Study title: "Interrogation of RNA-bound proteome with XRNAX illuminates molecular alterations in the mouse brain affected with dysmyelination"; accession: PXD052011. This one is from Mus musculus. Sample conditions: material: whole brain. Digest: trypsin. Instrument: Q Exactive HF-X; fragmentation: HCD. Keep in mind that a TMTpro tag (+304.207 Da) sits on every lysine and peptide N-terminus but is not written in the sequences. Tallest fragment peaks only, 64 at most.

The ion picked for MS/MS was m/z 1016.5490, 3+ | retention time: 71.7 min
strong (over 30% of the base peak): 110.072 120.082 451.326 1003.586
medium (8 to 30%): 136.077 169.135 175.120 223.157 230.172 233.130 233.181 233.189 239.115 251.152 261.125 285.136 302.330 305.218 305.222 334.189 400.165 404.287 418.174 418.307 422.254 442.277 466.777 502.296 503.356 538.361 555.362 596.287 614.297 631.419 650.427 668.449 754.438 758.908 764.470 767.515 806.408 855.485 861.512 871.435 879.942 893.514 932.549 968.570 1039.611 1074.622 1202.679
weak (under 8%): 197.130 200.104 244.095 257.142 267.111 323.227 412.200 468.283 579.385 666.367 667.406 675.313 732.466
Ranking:
1. IAAATEAAAQENASEYLAITSESK [99%]
Modifications: only the fixed ones
Chemical formula: C119[13C]14H217N29[15N]4O47
Theoretical neutral mass: 3046.5956 Da
Explained intensity: 30%
Protein match: Sodium channel regulatory subunit beta-1 (Scn1b, P97952)
Residues: 185-208
Order taken from the database: E11-L17
Peak assignments:
mz,ion
451.326,y1
538.361,y2
667.406,y3
754.438,y4
855.485,y5
968.570,y6
1039.611,y7
418.307,b1
631.419,b4
732.466,b5
861.512,b6
932.549,b7
1003.586,b8
1074.622,b9
1202.679,b10
136.077,imm(Y)
305.218,cleaved tag